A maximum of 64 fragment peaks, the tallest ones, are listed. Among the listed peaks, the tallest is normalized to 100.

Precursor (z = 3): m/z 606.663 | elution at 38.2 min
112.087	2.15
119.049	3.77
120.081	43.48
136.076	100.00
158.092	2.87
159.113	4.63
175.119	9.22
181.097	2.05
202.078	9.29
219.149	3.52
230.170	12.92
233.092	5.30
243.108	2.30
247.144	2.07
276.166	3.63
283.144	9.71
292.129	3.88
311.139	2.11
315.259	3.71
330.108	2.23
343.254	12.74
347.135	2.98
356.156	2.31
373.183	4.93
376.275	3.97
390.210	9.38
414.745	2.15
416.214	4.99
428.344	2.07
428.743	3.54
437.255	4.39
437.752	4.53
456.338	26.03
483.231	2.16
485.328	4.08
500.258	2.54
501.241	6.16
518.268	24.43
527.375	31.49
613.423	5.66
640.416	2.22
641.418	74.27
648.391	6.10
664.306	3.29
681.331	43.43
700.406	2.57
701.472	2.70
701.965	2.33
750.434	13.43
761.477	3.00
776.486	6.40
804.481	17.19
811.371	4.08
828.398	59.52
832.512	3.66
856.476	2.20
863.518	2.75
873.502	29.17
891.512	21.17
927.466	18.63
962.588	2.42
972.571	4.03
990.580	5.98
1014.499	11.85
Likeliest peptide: (+229.16)-LLANYSVFYQNTR, probability 0.99
Mods: a TMT 6/10/11-plex tag on the N-terminus
Formula: C81[13C]4H129N20[15N]O23
Calculated monoisotopic mass: 1816.9675 Da
Bonds covered: 12 of 12
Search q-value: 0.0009
Precursor neutral mass: 1816.967 Da
Ions assigned:
175.119 → y_1
276.166 → y_2
390.210 → y_3
518.268 → y_4
681.331 → y_5
828.398 → y_6
927.466 → y_7
1014.499 → y_8
343.254 → b_1
456.338 → b_2
527.375 → b_3
641.418 → b_4
804.481 → b_5
891.512 → b_6
990.580 → b_7
158.092 → y_1-NH3
373.183 → y_3-NH3
500.258 → y_4-H2O
501.241 → y_4-NH3
664.306 → y_5-NH3
811.371 → y_6-NH3
873.502 → b_6-H2O
972.571 → b_7-H2O
315.259 → a_1
428.344 → a_2
613.423 → a_4
776.486 → a_5
863.518 → a_6
962.588 → a_7
219.149 → VF-CO internal
243.108 → QN internal
247.144 → VF internal
283.144 → FY-CO internal
292.129 → YQ internal
311.139 → FY internal
112.087 → imm(R-NH3)
120.081 → imm(F)
136.076 → imm(Y)
230.170 → tag ion

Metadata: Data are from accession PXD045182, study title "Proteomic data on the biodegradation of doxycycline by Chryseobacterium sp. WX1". The sample was prepared from Chryseobacterium sp. P567. The sample: strain: WX1; material: cells; time: 24 h; medium: doxycycline degradation medium. Protease: trypsin. Data were collected with HCD fragmentation on Orbitrap Exploris 480.